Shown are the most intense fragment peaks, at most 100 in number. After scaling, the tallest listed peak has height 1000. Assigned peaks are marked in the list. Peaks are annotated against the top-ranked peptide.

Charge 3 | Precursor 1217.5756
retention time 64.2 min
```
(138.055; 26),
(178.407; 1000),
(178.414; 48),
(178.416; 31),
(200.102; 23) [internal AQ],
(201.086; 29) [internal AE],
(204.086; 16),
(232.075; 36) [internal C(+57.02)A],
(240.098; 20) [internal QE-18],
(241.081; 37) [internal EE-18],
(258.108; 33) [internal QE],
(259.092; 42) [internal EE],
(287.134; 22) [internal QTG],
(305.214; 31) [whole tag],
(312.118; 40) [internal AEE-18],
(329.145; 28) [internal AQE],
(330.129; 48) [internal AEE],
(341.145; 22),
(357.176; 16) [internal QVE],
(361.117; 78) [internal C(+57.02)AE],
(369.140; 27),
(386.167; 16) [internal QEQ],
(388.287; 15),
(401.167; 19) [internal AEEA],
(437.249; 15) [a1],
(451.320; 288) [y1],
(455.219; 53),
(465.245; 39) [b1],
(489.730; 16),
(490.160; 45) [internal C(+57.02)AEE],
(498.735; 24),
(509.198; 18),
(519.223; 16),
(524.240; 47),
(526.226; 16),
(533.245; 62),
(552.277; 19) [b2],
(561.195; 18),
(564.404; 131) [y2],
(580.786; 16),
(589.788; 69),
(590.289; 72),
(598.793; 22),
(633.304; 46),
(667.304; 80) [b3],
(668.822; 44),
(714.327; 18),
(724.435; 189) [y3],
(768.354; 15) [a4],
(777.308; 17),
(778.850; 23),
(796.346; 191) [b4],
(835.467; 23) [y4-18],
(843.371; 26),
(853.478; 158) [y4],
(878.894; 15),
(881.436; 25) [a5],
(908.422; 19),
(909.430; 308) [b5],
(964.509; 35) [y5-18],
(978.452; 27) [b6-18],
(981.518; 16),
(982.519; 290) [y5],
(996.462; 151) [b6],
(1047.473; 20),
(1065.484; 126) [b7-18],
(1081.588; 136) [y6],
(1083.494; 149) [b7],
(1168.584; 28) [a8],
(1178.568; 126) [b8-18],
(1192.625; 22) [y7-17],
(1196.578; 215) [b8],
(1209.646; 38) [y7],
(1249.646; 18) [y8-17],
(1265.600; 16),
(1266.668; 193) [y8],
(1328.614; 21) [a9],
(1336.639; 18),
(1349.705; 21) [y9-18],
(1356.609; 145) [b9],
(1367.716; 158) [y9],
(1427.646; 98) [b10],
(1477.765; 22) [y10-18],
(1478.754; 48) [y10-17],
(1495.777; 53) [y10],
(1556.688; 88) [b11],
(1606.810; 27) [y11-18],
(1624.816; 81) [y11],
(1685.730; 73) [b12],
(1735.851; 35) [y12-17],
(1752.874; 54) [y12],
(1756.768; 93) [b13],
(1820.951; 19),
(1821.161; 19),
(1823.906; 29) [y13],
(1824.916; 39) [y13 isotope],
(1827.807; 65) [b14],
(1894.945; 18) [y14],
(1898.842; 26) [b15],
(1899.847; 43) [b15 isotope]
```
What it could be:
  (+304.21)-C(+57.02)SDEISSLC(+57.02)AEEAAAQEQTGQVEEC(+57.02)LK(+304.21): 0.99
Modified residues: a TMTpro tag on the N-terminus, carbamidomethylation on C1, carbamidomethylation on C9, carbamidomethylation on C25 and a TMTpro tag on K27
Elemental formula: C136[13C]14H246N36[15N]4O58S3
Precursor error: +0.2 ppm
Protein match: Golgi apparatus protein 1 (GLG1, Q92896)
Measured neutral mass: 3649.705 Da
Specificity: one end was not made by the enzyme
Order not shown by the fragments: none

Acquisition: This sample is of Homo sapiens origin. Sample conditions: strain: HCT116; material: cell lysate; extract: soluble fraction after 48-58 °C heat gradient; multiplexed treatments: water control, O-acetyl-ADP-ribose, ADP-ribose, nicotinamide, NAD, AMP (1 mM each). enzyme=trypsin. Instrument = Orbitrap Fusion Lumos; fragmentation = HCD.